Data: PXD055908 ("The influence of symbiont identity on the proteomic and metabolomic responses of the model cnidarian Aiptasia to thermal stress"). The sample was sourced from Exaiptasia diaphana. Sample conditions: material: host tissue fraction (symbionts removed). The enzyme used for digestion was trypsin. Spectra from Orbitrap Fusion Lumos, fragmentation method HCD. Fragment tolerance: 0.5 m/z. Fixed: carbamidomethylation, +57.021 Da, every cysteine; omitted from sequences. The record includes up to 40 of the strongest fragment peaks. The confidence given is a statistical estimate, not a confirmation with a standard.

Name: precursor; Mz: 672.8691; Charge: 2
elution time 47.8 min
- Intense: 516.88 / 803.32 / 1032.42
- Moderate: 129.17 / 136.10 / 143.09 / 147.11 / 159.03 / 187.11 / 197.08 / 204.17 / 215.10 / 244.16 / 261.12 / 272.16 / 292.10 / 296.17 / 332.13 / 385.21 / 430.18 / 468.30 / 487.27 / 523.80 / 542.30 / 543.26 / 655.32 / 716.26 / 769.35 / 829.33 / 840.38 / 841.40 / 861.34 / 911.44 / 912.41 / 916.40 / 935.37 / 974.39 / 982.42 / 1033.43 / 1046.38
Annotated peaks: 136.10: Imm-Y; 143.09: b2; 147.11: y1; 187.11: y2-NH3; 204.17: y2; 261.12: y3; 332.13: y4; 385.21: y8++; 487.27: b5-H2O; 542.30: y6; 543.26: y6 M+1; 655.32: y7; 769.35: y8; 803.32: b8; 840.38: y9; 841.40: y9 M+1; 911.44: y10; 912.41: y10 M+1
Candidates:
- AAYQAANLPIAGGK: firm
Error: +2.9 ppm
Explained intensity: 42%
Bond coverage: 10 of 13
Species: Exaiptasia diaphana
Neutral mass: 1343.724 Da